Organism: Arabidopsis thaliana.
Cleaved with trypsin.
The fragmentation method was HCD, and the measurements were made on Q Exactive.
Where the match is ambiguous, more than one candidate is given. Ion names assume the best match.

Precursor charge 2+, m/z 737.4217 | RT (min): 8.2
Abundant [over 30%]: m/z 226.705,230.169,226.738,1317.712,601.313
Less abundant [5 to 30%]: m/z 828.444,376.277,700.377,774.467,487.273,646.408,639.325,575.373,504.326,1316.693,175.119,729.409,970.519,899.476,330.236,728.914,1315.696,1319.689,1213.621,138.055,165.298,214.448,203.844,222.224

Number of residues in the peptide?
A total of 10 residues.

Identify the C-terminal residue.
K (lysine).

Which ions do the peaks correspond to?
376.277  y1 +K[TMT6plex]
504.326  y2 +Q
575.373  y3 +A
646.408  y4 +A
774.467  y5 +Q
487.273  b3 +[TMT6plex]-GAE
601.313  b4 +N
700.377  b5 +V
828.444  b6 +Q
899.476  b7 +A
970.519  b8 +A
330.236  a2
728.914  precursor-NH3++
230.169  tag ion
729.409  precursor-NH3++ iso1

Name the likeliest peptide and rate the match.
[TMT6plex]-GAENVQAAQK[TMT6plex]
ID confidence: high, 99%

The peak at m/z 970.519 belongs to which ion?
The ion b8 accounts for m/z 970.519: the first 8 residues (GAENVQAA), charge 1+.

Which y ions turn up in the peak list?
y1, y2, y3, y4 and y5.